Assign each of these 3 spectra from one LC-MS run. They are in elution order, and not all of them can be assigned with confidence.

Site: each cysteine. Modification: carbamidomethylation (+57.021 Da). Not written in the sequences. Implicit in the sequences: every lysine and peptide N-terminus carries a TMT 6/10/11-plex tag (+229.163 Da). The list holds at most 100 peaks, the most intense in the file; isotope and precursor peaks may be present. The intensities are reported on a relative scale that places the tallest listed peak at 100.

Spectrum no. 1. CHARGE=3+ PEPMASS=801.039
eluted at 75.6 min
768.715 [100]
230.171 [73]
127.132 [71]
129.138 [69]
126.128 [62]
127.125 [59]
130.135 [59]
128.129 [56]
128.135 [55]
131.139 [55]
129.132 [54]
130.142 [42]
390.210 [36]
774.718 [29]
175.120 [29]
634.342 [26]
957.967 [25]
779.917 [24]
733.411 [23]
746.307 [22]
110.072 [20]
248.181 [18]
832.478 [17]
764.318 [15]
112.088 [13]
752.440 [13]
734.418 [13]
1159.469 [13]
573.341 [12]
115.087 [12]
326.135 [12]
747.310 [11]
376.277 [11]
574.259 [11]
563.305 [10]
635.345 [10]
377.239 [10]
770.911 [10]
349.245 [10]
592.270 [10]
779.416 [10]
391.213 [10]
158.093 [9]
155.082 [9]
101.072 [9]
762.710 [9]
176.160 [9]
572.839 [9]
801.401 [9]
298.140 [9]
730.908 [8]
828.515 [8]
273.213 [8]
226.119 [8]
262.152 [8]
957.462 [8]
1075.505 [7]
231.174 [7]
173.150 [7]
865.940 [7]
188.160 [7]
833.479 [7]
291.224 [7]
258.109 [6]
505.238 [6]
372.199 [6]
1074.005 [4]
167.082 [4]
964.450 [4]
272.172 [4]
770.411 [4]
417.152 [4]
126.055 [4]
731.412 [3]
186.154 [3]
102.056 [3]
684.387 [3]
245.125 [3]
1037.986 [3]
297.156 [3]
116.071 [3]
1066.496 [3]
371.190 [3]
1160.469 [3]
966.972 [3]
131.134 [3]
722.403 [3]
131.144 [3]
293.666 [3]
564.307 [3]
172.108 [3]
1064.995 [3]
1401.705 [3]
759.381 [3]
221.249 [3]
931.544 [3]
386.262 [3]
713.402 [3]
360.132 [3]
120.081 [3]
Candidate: FGEAVVVGRPGS(+79.97)GDGDSDQSR (secure, 99%)
Modified residues: phosphorylation on S12; Formula: C93[13C]4H155N29[15N]O39P; Precursor neutral mass: 2400.095 Da
Ion assignments: Q immonium = 101.072, E immonium = 102.056, R-NH3 immonium = 112.088, F immonium = 120.081, tag reporter = 126.128, tag reporter = 127.125, tag reporter = 127.132, tag reporter = 128.129, tag reporter = 128.135, tag reporter = 129.132, tag reporter = 129.138, tag reporter = 130.135, tag reporter = 130.142, tag reporter = 131.134, tag reporter = 131.139, tag reporter = 131.144, y1-NH3 = 158.093, y1 = 175.120, whole tag = 230.171, whole tag M+1 = 231.174, y2-NH3 = 245.125, GEA internal = 258.109, y2 = 262.152, a1 = 349.245, y3-H2O = 372.199, b1 = 377.239, y3 = 390.210, y3 M+1 = 391.213, y4 = 505.238, b3 = 563.305, b3 M+1 = 564.307, b9^2+ = 572.839, b9^2+ M+1 = 573.341, y5-H2O = 574.259, y5 = 592.270, b4 = 634.342, b4 M+1 = 635.345, b12-H3PO4^2+ = 684.387, b5 = 733.411, b5 M+1 = 734.418, y7-H2O = 746.307, y7-H2O M+1 = 747.310, y7 = 764.318, b14-H3PO4^2+ = 770.411, b6 = 832.478, b6 M+1 = 833.479, b7 = 931.544, b18-H3PO4^2+ = 957.462, y12-H3PO4 = 1159.469, y12-H3PO4 M+1 = 1160.469

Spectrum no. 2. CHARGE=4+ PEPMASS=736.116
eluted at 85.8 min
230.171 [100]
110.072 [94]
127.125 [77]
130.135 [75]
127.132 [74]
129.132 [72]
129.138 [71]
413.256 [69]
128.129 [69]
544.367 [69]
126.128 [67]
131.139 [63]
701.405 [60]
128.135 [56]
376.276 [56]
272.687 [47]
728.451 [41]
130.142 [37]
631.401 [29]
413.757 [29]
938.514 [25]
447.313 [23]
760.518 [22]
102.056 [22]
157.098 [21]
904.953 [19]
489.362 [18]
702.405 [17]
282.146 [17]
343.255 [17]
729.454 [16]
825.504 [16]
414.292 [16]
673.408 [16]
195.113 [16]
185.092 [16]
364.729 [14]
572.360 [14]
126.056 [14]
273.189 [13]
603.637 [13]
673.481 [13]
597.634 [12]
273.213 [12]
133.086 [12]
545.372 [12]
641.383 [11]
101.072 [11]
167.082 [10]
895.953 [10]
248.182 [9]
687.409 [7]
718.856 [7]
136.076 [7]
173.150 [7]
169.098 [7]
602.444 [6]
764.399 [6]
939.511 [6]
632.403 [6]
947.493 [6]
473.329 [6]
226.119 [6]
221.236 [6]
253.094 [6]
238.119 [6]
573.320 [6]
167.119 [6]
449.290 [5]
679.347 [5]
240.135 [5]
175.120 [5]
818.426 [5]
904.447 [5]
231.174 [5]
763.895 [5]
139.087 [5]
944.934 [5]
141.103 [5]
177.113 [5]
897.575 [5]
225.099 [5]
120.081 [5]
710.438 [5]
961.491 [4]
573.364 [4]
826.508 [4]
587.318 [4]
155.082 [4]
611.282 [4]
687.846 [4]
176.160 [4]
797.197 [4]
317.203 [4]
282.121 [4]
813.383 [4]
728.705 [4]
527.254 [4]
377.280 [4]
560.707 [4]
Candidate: LATGEPAS(+79.97)PHDSLGHS(+79.97)GLPPSPAK (favoured, 70%); alternatively LATGEPASPHDS(+79.97)LGHS(+79.97)GLPPSPAK (outside chance, 15%); alternatively LATGEPAS(+79.97)PHDS(+79.97)LGHSGLPPSPAK (outside chance, 10%)
The doubt is over which residue is modified.
Precursor neutral mass: 2940.435 Da
Ion assignments (best match): E immonium = 102.056, H immonium = 110.072, tag reporter = 126.128, tag reporter = 127.125, tag reporter = 127.132, tag reporter = 128.129, tag reporter = 128.135, tag reporter = 129.132, tag reporter = 129.138, tag reporter = 130.135, tag reporter = 130.142, tag reporter = 131.139, PA-CO internal = 141.103, PS-CO internal = 157.098, PS-H2O internal = 167.082, PP-CO internal = 167.119, PA internal = 169.098, PS internal = 185.092, PP internal = 195.113, HD-CO internal = 225.099, whole tag = 230.171, whole tag M+1 = 231.174, HD internal = 253.094, y3^2+ = 272.687, y3^2+ M+1 = 273.189, PPS internal = 282.146, b1 = 343.255, y5^2+ = 364.729, y1 = 376.276, y1 M+1 = 377.280, y6^2+ = 413.256, y6^2+ M+1 = 413.757, b2 = 414.292, y2 = 447.313, y3 = 544.367, y3 M+1 = 545.372, b4 = 572.360, b4 M+1 = 573.364, y15^3+ = 603.637, y4 = 631.401, y4 M+1 = 632.403, a5 = 673.408, b12-H3PO4^2+ = 687.846, b5 = 701.405, b5 M+1 = 702.405, y5-H2O = 710.438, y5 = 728.451, y5 M+1 = 729.454, y6 = 825.504, y6 M+1 = 826.508, y15-H2O^2+ = 895.953, y15^2+ = 904.953, b8-H3PO4 = 938.514, b8-H3PO4 M+1 = 939.511

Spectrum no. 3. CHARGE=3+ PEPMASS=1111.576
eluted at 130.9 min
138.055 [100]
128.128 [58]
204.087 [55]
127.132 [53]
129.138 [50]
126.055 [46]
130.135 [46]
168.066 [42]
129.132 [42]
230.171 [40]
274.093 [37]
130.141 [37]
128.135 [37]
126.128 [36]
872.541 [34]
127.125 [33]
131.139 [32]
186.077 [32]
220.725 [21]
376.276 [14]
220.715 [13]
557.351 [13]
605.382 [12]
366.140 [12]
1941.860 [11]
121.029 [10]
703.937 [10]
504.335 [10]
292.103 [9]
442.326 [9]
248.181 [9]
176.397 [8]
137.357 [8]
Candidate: LVDVICEKM(+15.99)SES(+79.97)LDTADPAVTGAK (outside chance, 30%); alternatively LVDVICEKM(+15.99)S(+79.97)ESLDTADPAVTGAK (outside chance, 30%); alternatively LVDVICEKM(+15.99)SESLDT(+79.97)ADPAVTGAK (outside chance, 25%)
The doubt is over which residue is modified.
Precursor neutral mass: 3331.706 Da
Ion assignments (best match): tag reporter = 126.128, tag reporter = 127.125, tag reporter = 127.132, tag reporter = 128.128, tag reporter = 128.135, tag reporter = 129.132, tag reporter = 129.138, tag reporter = 130.135, tag reporter = 130.141, tag reporter = 131.139, whole tag = 230.171, y1 = 376.276, b2 = 442.326, y3 = 504.335, b3 = 557.351, y4 = 605.382, y7 = 872.541

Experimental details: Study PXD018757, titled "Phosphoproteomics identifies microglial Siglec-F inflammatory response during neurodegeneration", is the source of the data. The sample comes from Mus musculus. Sample details: method: TMT labelled, phosphopeptide enrichment, LC-MS/MS. For digestion, trypsin was used. Note that fragmentation was by HCD.